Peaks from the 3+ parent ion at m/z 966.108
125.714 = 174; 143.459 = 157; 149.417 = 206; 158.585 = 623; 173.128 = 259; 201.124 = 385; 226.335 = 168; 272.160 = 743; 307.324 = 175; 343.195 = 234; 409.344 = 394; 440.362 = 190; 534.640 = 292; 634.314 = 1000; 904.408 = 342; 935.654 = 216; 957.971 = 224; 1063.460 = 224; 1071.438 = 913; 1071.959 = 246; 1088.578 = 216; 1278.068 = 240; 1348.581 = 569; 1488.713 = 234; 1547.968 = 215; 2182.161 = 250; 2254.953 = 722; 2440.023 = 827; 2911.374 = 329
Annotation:
mz,ion
1071.44,y17^2
2254.95,y18 +L
1348.58,y23^2
201.12,b2 +SL
272.16,b3 +A
343.20,b4 +A
173.13,a2
Match: SLAALDALNTDDENDEEEYEAWKVR
Match probability: 0.60
Observed mass: 2895.302 Da

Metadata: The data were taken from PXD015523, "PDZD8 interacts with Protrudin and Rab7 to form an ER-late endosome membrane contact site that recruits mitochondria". The sample analysed here came from Homo sapiens. DSP-crosslinked HCT116 lysates; antibody pull-down on protein G magnetic beads, on-column trypsin digestion, C18 StageTips; 50 cm PepMap column, 140 min gradient, Q Exactive Plus, data-dependent top-10 HCD; MaxQuant/Andromeda peak lists. Conditions of this sample: strain: HCT116; material: cells; treatment: DSP crosslinking; extract: immunoprecipitation, on-bead tryptic digest. Digestion protease: trypsin. Instrument of acquisition: Q Exactive Plus. The software merged each recognised isotope cluster into one peak at charge 1.